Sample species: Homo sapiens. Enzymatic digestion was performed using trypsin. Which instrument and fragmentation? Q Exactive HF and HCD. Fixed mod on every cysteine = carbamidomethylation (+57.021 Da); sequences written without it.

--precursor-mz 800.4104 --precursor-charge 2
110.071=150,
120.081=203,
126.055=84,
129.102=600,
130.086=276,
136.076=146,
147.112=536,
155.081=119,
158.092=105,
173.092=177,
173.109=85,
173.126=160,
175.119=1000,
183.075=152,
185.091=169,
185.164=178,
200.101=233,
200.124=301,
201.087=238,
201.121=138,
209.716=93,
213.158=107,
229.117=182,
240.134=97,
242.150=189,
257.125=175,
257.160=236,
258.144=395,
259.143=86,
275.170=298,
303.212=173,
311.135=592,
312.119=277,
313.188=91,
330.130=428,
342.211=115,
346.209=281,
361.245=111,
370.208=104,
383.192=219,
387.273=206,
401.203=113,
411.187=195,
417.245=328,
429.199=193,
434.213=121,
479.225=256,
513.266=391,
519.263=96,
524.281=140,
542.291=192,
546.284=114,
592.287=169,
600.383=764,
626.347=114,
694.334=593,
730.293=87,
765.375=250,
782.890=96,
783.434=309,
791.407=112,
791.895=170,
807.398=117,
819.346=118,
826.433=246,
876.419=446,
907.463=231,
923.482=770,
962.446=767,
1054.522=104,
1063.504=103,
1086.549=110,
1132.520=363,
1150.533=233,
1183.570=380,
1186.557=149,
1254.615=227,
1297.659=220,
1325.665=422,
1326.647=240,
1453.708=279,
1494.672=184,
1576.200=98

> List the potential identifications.
ATSRYTLNFEAAQK (firm)

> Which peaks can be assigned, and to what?
129.102,y1-H2O
147.112,y1
1325.665,b12
258.144,y2-NH3
1183.570,b10
417.245,y4
275.170,y2
346.209,y3
1453.708,b13
130.086,y1-NH3
257.160,y2-H2O
907.463,b8
1254.615,b11
1297.659,a12
120.081,F immonium
173.092,b2
791.895,prec-NH3²⁺
592.287,b10²⁺
136.076,Y immonium
155.081,b2-H2O
807.398,y7
546.284,y5
791.407,prec-H2O²⁺
1054.522,b9
519.263,b9-NH3²⁺

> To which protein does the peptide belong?
Versican core protein (VCAN, P13611), residues 157 to 170.

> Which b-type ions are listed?
b2, b8, b9, b10, b11, b12 and b13.

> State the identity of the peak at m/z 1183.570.
The ion at m/z 1183.570 is b10, corresponding to the first 10 residues (ATSRYTLNFE), charge 1+.

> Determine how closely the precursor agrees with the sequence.
The calculated m/z comes out at 800.4099, for an error of +0.6 ppm.